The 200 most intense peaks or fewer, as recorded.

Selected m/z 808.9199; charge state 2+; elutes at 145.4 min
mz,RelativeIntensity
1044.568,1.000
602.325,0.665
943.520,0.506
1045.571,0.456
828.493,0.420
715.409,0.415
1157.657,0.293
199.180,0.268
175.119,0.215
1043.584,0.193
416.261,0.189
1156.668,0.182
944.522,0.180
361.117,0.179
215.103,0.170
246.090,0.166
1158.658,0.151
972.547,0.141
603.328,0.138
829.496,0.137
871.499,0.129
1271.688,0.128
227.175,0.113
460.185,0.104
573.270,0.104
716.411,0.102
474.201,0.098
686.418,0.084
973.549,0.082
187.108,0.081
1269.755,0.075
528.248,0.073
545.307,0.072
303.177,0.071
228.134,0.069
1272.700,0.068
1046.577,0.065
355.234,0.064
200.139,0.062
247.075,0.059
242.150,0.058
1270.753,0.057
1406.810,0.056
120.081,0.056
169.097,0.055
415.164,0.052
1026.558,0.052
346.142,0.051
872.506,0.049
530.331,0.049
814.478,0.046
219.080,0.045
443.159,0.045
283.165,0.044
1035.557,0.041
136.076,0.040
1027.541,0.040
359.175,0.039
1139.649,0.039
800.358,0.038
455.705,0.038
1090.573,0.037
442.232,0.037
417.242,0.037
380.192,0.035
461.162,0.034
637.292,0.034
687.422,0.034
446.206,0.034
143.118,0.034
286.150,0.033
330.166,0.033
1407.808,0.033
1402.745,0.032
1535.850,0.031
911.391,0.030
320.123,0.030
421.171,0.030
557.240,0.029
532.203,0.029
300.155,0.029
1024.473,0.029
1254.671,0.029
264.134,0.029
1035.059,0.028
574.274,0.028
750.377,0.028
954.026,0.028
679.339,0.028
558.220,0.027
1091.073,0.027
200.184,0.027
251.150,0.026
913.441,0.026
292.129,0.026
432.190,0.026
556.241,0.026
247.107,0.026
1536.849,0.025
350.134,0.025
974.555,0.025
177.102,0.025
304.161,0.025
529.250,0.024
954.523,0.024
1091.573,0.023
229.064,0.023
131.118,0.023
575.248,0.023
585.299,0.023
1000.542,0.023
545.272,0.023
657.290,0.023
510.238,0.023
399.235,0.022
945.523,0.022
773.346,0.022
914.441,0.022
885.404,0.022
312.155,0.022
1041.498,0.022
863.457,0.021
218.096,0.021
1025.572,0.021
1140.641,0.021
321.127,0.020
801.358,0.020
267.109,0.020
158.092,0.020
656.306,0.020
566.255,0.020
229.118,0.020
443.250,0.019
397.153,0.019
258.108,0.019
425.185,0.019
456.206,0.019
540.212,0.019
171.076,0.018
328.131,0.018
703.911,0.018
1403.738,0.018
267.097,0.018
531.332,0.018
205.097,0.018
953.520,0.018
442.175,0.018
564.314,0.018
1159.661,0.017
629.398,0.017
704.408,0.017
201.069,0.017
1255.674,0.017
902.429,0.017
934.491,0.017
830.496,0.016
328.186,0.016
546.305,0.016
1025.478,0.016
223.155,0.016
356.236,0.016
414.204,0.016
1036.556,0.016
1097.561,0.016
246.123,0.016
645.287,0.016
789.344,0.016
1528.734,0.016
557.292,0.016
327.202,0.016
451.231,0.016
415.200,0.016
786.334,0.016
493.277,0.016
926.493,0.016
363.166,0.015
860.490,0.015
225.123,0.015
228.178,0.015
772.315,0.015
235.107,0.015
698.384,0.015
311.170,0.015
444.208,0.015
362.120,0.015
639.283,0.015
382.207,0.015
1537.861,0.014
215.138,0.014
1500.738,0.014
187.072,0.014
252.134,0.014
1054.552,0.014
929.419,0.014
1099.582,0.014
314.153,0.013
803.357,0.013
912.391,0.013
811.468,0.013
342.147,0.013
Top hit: VDMNLTDLLGELQR
Probability: 99%
Not ruled out: none
Molecular formula: C68H117N19O24S; Calculated monoisotopic mass: 1615.8240 Da; Protein: Protein transport protein SEC23 (sec23b, A0A8C4IAY9); Position in protein: 237-250; Observed mass: 1615.825 Da; Stretches of unproven order: V1-D2
Annotated peaks:
y1-17: 158.092
y1: 175.119
int. GE: 187.072
a2: 187.108
int. LL-28: 199.180
int. NL-28: 200.139
int. LL-28 iso1: 200.184
b2: 215.103
int. LT: 215.138
int. MN-28: 218.096
int. DM-28: 219.080
int. LL: 227.175
int. NL: 228.134
int. LL iso1: 228.178
int. DL: 229.118
int. LQ: 242.150
int. MN: 246.090
int. DM: 247.075
y2-17: 286.150
int. LGE: 300.155
y2: 303.177
int. LTD-18: 312.155
b3-18: 328.131
int. LTD: 330.166
b3: 346.142
int. MNL: 359.175
int. DMN: 361.117
int. DMN iso1: 362.120
y3-17: 399.235
y3: 416.261
a4: 432.190
b4-18: 442.175
b4-17: 443.159
int. LTDL: 443.250
int. NLTD: 444.208
b4: 460.185
int. DMNL: 474.201
a5: 545.272
y4: 545.307
b5-17: 556.241
b5: 573.270
b5 iso1: 574.274
y5-17: 585.299
y5: 602.325
y5 iso1: 603.328
b6-18: 656.306
b6-17: 657.290
y6-17: 698.384
y6: 715.409
y6 iso1: 716.411
y13-18(2+): 750.377
b7-17: 772.315
b7: 789.344
y7-17: 811.468
y7: 828.493
y7 iso1: 829.496
y7 iso2: 830.496
b8-17: 885.404
b8: 902.429
y8-17: 926.493
y8: 943.520
y8 iso1: 944.522
y8 iso2: 945.523
y9-18: 1026.558
y9-17: 1027.541
y9: 1044.568
y9 iso1: 1045.571
y9 iso2: 1046.577
y10-18: 1139.649
y10: 1157.657
y10 iso1: 1158.658
y10 iso2: 1159.661
y11-17: 1254.671
y11-17 iso1: 1255.674
y11: 1271.688
y11 iso1: 1272.700
y12: 1402.745
y12 iso1: 1403.738
y13-17: 1500.738

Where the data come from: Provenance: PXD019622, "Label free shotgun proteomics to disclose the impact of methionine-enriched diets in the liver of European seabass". In terms of species, the sample is from Dicentrarchus labrax. The sample: material: liver; time: 85 days of feeding. The protease here was trypsin. The mass spectrometer used for acquisition was Q Exactive.